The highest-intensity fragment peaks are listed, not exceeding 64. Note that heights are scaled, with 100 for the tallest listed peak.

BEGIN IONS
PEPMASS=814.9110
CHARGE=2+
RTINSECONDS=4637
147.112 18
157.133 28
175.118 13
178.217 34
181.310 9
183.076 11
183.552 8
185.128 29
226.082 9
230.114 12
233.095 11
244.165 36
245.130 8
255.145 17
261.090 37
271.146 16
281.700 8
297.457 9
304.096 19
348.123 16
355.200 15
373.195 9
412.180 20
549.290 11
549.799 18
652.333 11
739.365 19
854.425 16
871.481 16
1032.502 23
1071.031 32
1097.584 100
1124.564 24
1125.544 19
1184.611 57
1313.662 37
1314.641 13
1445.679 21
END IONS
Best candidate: ALMESPEGQLSLEPK
Confidence in the match: 99%
Modifications: none
Monoisotopic mass: 1627.8127 Da
Precursor mass error: -3.2 ppm
Share of listed intensity explained: 54%
Bonds covered: 7 of 14
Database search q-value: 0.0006
Protein's organism: Homo sapiens
Order not shown by the fragments: A1-L2, P6-E7, G8-E13
Matched peaks:
147.112	y1
157.133	a2
185.128	b2
233.095	internal-ME-CO
244.165	y2
245.130	internal-LM
261.090	internal-ME
348.123	internal-MES
355.200	y3-H2O
412.180	internal-PEGQ
549.290	y10++
871.481	y8
1097.584	y10
1184.611	y11
1313.662	y12

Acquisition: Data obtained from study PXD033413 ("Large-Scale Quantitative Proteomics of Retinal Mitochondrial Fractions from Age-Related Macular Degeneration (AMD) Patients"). Sample origin: Homo sapiens. The protein sample was treated with trypsin for digestion. Which instrument? Orbitrap Fusion Lumos.